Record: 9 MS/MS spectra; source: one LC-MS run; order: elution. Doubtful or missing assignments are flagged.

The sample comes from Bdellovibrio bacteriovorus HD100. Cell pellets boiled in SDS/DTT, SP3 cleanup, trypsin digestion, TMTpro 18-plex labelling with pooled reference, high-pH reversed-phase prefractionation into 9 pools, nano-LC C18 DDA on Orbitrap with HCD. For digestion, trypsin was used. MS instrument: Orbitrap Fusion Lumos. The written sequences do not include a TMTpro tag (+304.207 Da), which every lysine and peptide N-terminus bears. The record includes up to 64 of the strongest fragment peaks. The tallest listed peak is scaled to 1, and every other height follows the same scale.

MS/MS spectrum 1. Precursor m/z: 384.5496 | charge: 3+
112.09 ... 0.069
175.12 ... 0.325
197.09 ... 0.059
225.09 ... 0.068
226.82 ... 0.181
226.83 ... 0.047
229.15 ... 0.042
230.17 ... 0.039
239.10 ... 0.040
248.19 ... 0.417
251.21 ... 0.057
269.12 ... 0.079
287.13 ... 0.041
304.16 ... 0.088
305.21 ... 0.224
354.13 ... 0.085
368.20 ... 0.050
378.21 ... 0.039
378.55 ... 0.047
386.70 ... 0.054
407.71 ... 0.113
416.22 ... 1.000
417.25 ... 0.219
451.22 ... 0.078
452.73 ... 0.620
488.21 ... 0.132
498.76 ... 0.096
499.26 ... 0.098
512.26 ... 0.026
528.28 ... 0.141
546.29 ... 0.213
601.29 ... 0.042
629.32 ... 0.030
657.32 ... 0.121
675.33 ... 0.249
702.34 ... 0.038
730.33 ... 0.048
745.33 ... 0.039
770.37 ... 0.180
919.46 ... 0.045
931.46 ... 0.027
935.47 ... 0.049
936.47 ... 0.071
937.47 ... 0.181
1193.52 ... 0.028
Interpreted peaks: nothing assigned
Likeliest peptide: no peptide assigned

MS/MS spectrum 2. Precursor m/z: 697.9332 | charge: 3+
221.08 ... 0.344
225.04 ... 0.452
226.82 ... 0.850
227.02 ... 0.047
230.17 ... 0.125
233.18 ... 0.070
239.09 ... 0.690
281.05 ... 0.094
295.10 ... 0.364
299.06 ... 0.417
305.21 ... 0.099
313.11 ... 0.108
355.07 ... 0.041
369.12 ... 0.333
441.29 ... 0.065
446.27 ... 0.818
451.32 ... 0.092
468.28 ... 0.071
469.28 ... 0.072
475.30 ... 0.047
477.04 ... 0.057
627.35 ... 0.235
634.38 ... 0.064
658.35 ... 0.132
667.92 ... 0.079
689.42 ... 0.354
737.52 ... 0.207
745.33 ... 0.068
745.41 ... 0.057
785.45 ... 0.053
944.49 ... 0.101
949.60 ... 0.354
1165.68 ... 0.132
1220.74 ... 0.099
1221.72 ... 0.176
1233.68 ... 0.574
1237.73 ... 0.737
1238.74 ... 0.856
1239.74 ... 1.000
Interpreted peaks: nothing assigned
Likeliest peptide: none found

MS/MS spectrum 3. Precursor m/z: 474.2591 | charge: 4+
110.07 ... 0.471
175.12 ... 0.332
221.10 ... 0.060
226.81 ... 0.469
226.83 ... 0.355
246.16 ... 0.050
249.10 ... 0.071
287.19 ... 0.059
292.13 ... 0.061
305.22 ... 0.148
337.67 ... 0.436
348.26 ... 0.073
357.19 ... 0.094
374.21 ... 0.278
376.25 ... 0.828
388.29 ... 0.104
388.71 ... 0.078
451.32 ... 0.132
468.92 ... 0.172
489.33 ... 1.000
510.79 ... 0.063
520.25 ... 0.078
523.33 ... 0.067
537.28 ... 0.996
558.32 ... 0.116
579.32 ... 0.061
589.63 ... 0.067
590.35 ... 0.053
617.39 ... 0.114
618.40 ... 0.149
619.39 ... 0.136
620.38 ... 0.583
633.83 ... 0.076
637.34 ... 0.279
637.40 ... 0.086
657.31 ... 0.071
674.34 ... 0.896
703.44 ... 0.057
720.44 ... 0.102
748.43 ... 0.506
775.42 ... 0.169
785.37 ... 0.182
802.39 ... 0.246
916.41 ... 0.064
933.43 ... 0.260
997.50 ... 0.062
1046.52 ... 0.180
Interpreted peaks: nothing assigned
Likeliest peptide: no confident match
A peptide near this m/z would explain some peaks: AIMQHYQAR, charge 3, m/z 474.59; its peaks: 175.12 [y1], 246.16 [y2], 374.21 [y3], 489.33 [b2], 537.28 [y4], 620.38 [b3], 674.34 [y5], 748.43 [b4], 802.39 [y6], 933.43 [y7], 1046.52 [y8]

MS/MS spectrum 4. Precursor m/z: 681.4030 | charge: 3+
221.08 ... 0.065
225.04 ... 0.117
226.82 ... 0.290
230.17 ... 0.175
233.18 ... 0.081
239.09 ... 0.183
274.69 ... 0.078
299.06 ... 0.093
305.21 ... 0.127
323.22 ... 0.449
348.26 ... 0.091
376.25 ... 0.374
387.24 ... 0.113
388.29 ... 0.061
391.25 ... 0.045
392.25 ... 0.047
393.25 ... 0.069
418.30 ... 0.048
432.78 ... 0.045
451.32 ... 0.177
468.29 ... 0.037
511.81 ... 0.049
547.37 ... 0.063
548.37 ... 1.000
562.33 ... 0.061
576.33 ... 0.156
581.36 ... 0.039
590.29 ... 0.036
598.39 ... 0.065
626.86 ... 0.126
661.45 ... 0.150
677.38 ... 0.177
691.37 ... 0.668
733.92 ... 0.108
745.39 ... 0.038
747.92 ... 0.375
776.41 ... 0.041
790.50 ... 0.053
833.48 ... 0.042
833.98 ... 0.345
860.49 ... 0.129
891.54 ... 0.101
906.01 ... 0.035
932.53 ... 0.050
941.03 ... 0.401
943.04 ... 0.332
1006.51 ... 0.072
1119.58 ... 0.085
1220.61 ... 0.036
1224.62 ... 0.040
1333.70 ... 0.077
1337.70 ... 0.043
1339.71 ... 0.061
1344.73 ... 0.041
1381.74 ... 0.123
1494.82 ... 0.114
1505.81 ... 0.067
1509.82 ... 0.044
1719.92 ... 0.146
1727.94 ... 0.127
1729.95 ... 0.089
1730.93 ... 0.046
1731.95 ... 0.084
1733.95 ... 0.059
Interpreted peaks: nothing assigned
Likeliest peptide: unidentified

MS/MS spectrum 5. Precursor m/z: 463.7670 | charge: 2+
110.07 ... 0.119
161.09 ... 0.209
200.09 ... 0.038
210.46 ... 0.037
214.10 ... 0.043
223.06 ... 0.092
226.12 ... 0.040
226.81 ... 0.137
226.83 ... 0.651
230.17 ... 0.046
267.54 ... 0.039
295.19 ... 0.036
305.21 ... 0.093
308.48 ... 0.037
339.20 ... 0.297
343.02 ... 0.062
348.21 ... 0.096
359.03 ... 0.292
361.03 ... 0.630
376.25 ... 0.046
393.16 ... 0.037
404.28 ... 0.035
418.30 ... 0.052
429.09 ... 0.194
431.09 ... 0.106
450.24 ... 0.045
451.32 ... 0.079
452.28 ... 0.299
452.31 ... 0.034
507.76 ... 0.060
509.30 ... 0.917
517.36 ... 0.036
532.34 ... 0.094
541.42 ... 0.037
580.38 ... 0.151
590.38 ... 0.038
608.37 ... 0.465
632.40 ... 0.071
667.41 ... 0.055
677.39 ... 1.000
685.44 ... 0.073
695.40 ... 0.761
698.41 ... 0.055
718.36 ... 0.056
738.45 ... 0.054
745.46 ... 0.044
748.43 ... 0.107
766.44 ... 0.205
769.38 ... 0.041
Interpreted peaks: nothing assigned
Likeliest peptide: no reliable match

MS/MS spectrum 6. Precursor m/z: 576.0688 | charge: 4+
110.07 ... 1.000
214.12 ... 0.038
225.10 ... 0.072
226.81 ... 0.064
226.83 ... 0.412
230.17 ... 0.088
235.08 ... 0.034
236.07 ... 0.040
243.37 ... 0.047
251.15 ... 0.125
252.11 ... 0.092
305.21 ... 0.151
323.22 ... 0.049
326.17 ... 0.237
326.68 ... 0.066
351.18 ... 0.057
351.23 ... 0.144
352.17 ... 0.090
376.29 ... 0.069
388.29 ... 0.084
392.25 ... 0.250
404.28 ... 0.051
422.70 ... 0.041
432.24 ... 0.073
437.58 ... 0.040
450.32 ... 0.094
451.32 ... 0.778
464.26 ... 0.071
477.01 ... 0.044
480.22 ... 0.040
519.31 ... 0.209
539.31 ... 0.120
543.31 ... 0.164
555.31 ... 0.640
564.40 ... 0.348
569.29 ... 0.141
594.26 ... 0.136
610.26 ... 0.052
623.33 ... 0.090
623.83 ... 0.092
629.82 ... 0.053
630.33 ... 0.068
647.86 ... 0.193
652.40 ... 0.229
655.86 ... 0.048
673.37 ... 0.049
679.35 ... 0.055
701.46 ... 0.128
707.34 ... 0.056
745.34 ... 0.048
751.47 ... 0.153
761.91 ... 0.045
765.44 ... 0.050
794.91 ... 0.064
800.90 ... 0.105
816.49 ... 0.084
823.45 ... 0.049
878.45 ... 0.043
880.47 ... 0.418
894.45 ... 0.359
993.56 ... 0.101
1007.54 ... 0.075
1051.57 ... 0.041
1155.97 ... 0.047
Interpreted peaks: nothing assigned
Likeliest peptide: unidentified

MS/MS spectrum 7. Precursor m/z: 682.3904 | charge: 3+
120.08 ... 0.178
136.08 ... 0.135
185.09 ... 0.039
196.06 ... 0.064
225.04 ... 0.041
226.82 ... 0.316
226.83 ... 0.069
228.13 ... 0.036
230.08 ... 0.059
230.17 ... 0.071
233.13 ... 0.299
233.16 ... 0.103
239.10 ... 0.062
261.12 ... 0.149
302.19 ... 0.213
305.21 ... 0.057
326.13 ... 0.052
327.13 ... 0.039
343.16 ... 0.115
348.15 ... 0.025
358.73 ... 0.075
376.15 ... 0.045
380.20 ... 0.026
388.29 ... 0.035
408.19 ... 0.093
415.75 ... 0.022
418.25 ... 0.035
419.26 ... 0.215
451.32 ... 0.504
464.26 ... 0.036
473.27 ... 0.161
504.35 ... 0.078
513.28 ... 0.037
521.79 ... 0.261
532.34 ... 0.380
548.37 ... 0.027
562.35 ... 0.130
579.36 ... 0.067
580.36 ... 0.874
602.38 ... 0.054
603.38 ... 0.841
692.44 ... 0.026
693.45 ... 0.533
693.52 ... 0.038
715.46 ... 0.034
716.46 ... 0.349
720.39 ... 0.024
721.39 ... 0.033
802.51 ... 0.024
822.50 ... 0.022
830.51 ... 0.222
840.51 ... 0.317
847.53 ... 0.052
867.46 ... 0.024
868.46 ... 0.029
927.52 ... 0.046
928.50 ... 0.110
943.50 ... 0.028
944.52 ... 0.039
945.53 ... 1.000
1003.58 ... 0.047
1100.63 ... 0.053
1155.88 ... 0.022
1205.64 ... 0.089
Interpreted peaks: 451.32 [y1], 580.36 [y2], 693.45 [y3], 419.26 [b1], 603.38 [b3], 562.35 [y2-H2O], 473.27 [b2-NH3], 343.16 [int NVE], 408.19 [int PFY], 120.08 [immonium F], 136.08 [immonium Y], 305.21 [whole tag]
Likeliest peptide: NALPFYNVELEK
How sure: 0.75
Other candidates: another sequence or form - 0.25

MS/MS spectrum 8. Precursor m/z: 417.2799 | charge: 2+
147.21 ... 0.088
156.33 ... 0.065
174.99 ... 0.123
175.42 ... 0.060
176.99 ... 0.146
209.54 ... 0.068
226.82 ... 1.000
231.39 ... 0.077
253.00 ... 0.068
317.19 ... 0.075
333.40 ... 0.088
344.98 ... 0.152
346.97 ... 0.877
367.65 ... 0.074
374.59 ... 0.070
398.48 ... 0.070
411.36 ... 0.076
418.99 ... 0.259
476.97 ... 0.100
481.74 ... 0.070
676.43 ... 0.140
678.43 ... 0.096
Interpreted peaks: nothing assigned
Likeliest peptide: none found

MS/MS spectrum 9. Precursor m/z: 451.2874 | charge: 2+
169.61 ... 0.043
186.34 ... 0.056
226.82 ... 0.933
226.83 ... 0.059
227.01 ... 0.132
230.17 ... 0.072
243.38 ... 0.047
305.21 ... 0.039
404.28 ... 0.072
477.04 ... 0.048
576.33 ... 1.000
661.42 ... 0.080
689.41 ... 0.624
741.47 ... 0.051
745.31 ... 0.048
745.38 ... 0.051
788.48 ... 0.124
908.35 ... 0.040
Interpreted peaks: nothing assigned
Likeliest peptide: unassigned